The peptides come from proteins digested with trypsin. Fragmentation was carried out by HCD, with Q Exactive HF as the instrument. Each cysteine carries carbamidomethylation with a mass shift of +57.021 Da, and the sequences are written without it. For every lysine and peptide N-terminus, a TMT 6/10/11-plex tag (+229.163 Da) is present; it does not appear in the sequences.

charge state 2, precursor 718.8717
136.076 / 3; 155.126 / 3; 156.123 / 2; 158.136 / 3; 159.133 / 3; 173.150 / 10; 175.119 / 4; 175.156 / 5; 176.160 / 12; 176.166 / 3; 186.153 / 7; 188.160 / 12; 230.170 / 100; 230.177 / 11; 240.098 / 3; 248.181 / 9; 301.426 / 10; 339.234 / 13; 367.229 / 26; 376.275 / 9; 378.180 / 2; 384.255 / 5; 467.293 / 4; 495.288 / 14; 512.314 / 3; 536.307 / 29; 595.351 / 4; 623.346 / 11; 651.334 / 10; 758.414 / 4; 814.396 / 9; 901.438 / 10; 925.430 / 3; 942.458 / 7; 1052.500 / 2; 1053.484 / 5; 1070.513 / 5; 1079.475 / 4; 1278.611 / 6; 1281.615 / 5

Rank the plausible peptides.
HQQYDCK - 0.99

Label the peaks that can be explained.
376.275 -> y1, 536.307 -> y2, 651.334 -> y3, 814.396 -> y4, 942.458 -> y5, 1070.513 -> y6, 367.229 -> b1, 495.288 -> b2, 623.346 -> b3, 901.438 -> b5, 925.430 -> y5-NH3, 1052.500 -> y6-H2O, 1053.484 -> y6-NH3, 339.234 -> a1, 467.293 -> a2, 595.351 -> a3, 136.076 -> imm(Y), 230.170 -> whole tag

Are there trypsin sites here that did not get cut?
None present.